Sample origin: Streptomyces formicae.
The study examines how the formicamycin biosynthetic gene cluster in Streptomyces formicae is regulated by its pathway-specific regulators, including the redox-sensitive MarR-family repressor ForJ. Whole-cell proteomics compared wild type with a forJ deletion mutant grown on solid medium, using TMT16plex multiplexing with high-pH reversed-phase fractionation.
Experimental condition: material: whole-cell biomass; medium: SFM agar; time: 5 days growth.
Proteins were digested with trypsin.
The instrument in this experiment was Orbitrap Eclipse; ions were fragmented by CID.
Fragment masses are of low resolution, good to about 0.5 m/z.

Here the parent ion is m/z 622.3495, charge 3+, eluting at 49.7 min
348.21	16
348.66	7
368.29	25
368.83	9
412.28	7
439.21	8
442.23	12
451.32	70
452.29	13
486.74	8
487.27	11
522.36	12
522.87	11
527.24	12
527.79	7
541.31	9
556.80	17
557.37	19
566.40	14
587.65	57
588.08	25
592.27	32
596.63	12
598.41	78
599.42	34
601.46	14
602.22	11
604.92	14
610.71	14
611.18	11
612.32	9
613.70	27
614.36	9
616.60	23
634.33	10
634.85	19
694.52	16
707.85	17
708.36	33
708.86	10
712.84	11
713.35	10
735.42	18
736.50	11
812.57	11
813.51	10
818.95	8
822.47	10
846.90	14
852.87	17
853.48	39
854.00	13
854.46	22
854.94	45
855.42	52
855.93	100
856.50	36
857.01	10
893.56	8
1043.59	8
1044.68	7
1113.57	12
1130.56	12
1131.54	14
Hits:
1. (+304.21)-HVATVC(+57.02)ASHFK(+304.21): firm
PTMs: a TMTpro tag on the N-terminus, carbamidomethylation on C6 and a TMTpro tag on K11 | Molecular formula: C71[13C]14H135N19[15N]4O21S | Theoretical neutral mass: 1864.0275 Da | Mass error: -0.4 ppm | Intensity explained: 35% | Bond coverage: 9 of 10 | Protein's organism: Streptomyces formicae | Order taken from the database: A3-T4
What each peak is:
598.41,y2
451.32,y1
599.42,y2 13C
708.36,b10²⁺
368.29,y3²⁺
616.60,prec-H2O³⁺
735.42,y3
452.29,y1 13C
522.36,b7²⁺
527.24,y6²⁺
1130.56,b8
442.23,b1
712.84,y10²⁺
487.27,b6²⁺
812.57,b5
736.50,y3 13C
713.35,b4
822.47,y4
634.33,b9²⁺
541.31,b2
893.56,y5
1043.59,b7